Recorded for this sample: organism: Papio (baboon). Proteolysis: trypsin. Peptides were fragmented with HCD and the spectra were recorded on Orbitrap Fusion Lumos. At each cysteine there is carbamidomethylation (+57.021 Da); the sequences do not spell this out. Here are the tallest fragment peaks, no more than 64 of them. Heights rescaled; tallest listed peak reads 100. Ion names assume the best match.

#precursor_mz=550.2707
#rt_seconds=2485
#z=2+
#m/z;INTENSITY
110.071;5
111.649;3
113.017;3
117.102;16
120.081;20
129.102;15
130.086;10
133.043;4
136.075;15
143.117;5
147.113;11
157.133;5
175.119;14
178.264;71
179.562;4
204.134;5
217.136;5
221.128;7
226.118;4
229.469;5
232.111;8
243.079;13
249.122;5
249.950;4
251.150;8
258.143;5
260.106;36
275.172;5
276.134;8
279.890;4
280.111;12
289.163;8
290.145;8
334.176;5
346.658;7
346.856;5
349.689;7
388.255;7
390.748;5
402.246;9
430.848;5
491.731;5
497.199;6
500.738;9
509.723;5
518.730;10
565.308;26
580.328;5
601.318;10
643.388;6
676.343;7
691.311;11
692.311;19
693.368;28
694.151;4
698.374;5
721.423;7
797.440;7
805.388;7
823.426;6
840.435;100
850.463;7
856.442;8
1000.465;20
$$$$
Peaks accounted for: 175.119 -> y1, 289.163 -> y2, 402.246 -> y3, 565.308 -> y4, 693.368 -> y5, 840.435 -> y6, 1000.465 -> y7, 500.738 -> y7(2+), 260.106 -> b2, 676.343 -> y5-17, 232.111 -> a2, 276.134 -> int. FQ, 120.081 -> imm(F), 133.043 -> imm(C(cam)), 136.075 -> imm(Y)
Top hit: VCFQYINR - secure, 99%
Modifications: only the fixed ones
Monoisotopic mass: 1098.5280 Da
Mass error: -1.1 ppm
Explained intensity: 43%
Bonds covered: 7 of 7
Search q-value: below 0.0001
Protein: Protein-arginine deiminase (PADI2, A0A096MV57)
Residues: 337-344
Likely co-fragmented peptide: LKETEPVEAYVIQK [z=3] - 147.113 -> y1, 275.172 -> y2, 388.255 -> y3, 601.318 -> b5, 698.374 -> b6, 721.423 -> y6, 797.440 -> b7, 850.463 -> y7